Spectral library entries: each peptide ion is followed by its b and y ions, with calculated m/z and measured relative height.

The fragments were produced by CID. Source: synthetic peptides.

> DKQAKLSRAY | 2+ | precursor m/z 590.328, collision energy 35
182.081 1 y1
244.129 8 b2
253.118 1 y2
286.164 1 b5(2+)
305.171 1 y5(2+)
369.219 2 y6(2+)
372.188 8 b3
386.222 1 b7(2+)
404.737 1 y7(2+)
409.219 5 y3
443.225 7 b4
464.272 9 b8(2+)
468.767 12 y8(2+)
496.251 18 y4
499.791 24 b9(2+)
532.814 100 y9(2+)
571.320 10 b5
609.336 30 y5
684.404 6 b6
737.430 22 y6
771.436 3 b7
808.468 38 y7
927.537 1 b8
936.526 18 y8
998.574 1 b9
1064.621 1 y9

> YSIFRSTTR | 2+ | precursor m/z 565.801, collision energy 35
175.119 56 y1
251.103 53 b2
276.167 8 y2
310.677 5 y5(2+)
334.182 2 b5(2+)
364.187 8 b3
377.214 19 y3
384.212 21 y6(2+)
428.222 5 b7(2+)
440.754 36 y7(2+)
464.246 99 y4
484.270 40 y8(2+)
511.255 6 b4
620.347 6 y5
667.356 44 b5
754.388 14 b6
767.416 11 y6
855.436 22 b7
880.500 4 y7
956.484 100 b8
967.532 2 y8

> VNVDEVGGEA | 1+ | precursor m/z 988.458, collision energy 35
313.187 1 b3
428.214 1 b4
432.209 6 y5
557.257 14 b5
561.251 6 y6
656.325 32 b6
676.278 5 y7
713.346 11 b7
770.368 14 b8
775.347 4 y8
889.390 1 y9
899.411 100 b9

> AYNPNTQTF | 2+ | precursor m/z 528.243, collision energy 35
166.086 23 y1
235.108 20 b2
267.134 26 y2
349.151 56 b3
395.193 30 y3
446.203 18 b4
496.240 47 y4
560.246 18 b5
610.283 4 y5
661.294 28 b6
707.336 100 y6
789.353 29 b7
821.379 5 y7
890.400 43 b8

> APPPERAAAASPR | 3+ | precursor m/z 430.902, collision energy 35
169.097 100 b2
175.119 3 y1
180.106 1 y3(2+)
215.624 4 y4(2+)
251.143 1 y5(2+)
266.150 16 b3
272.172 4 y2
286.661 1 y6(2+)
322.180 1 y7(2+)
324.677 3 b6(2+)
359.204 9 y3
360.195 7 b7(2+)
363.203 1 b4
395.714 31 b8(2+)
400.230 8 y8(2+)
431.233 1 b9(2+)
464.752 3 y9(2+)
466.751 9 b10(2+)
492.245 2 b5
501.278 18 y5
510.267 3 b11(2+)
513.278 79 y10(2+)
572.315 6 y6
610.331 16 y12(2+)
643.352 1 y7
648.346 2 b6
719.383 1 b7
790.421 2 b8
799.453 1 y8
861.458 1 b9

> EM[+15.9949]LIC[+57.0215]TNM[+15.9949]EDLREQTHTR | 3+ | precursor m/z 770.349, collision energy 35
276.167 1 y2
277.085 1 b2
386.191 1 y6(2+)
390.169 2 b3
413.226 1 y3
464.241 1 y7(2+)
503.253 2 b4
514.273 1 y4
520.783 6 y8(2+)
578.297 2 y9(2+)
642.818 6 y10(2+)
663.284 2 b5
716.336 12 y11(2+)
773.357 1 y12(2+)
823.881 25 y13(2+)
834.357 1 b13(2+)
878.375 1 b7
898.387 1 b14(2+)
903.897 100 y14(2+)
927.476 2 y7
960.439 23 y15(2+)
1016.981 20 y16(2+)
1017.440 20 b16(2+)
1025.410 1 b8
1040.560 1 y8
1067.964 1 b17(2+)
1090.498 1 y17(2+)
1154.453 1 b9
1155.587 1 y9
1269.480 1 b10
1284.629 1 y10
1382.564 1 b11
1667.707 1 b13

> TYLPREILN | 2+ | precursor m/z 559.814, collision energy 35
246.145 6 y2
265.118 53 b2
316.182 1 b5(2+)
359.229 1 y3
371.216 1 y6(2+)
378.202 31 b3
427.758 31 y7(2+)
437.245 3 b7(2+)
475.255 1 b4
488.271 1 y4
493.787 11 b8(2+)
509.290 1 y8(2+)
631.356 1 b5
644.373 1 y5
741.425 100 y6
760.399 1 b6
854.509 48 y7
873.483 14 b7
986.567 30 b8
1017.573 1 y8

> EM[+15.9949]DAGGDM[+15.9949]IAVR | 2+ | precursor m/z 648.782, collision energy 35
274.187 15 y2
277.085 2 b2
345.224 36 y3
389.200 1 y7(2+)
392.112 2 b3
453.229 2 y9(2+)
458.309 12 y4
463.149 4 b4
510.743 7 y10(2+)
520.171 2 b5
577.192 1 b6
584.260 2 y11(2+)
605.344 12 y5
692.219 2 b7
720.371 13 y6
777.392 33 y7
834.414 100 y8
839.255 1 b8
905.451 14 y9
952.339 4 b9
1020.478 19 y10
1023.376 3 b10
1122.444 6 b11

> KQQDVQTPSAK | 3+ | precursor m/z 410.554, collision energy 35
129.084 7 b2(2+)
147.113 3 y1
153.095 1 y3(2+)
201.621 7 y4(2+)
218.150 1 y2
250.627 7 b4(2+)
252.145 7 y5(2+)
257.161 3 b2
300.161 70 b5(2+)
305.182 3 y3
316.174 39 y6(2+)
364.190 78 b6(2+)
365.708 18 y7(2+)
385.219 8 b3
402.235 57 y4
414.714 3 b7(2+)
423.222 2 y8(2+)
463.241 1 b8(2+)
487.251 4 y9(2+)
500.246 93 b4
503.282 69 y5
506.757 2 b9(2+)
542.275 24 b10(2+)
599.315 40 b5
631.341 100 y6
727.373 6 b6
730.409 1 y7
828.421 2 b7

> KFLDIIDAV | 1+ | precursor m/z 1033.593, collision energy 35
304.150 2 y3
389.255 16 b3
417.234 3 y4
504.282 51 b4
530.318 7 y5
617.366 61 b5
645.345 5 y6
730.450 75 b6
758.429 11 y7
845.477 72 b7
905.498 6 y8
916.514 100 b8

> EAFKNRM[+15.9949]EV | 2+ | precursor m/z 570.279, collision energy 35
201.087 11 b2
247.129 1 y2
348.155 8 b3
373.701 1 b6(2+)
394.164 7 y3
396.705 32 y6(2+)
447.219 19 b7(2+)
470.239 92 y7(2+)
476.250 4 b4
505.758 87 y8(2+)
511.740 100 b8(2+)
550.265 20 y4
590.293 3 b5
664.308 95 y5
746.394 11 b6
792.403 38 y6
893.430 2 b7
939.472 12 y7
1010.509 1 y8
1022.472 1 b8

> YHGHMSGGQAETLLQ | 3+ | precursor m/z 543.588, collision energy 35
248.109 1 b4(2+)
260.160 4 y2
301.130 1 b2
357.145 1 b6(2+)
358.151 1 b3
373.245 1 y3
414.166 1 b8(2+)
474.292 1 y4
478.196 1 b9(2+)
495.210 8 b4
513.714 1 b10(2+)
578.235 3 b11(2+)
603.335 1 y5
626.250 1 b5
628.759 3 b12(2+)
636.306 1 y12(2+)
664.817 1 y13(2+)
674.372 1 y6
685.301 28 b13(2+)
713.282 1 b6
733.346 4 y14(2+)
741.843 100 b14(2+)
770.304 1 b7
802.430 1 y7
827.325 1 b8
859.452 1 y8
916.473 1 y9
955.384 1 b9
1026.421 1 b10
1155.464 1 b11
1328.626 1 y13
1369.595 1 b13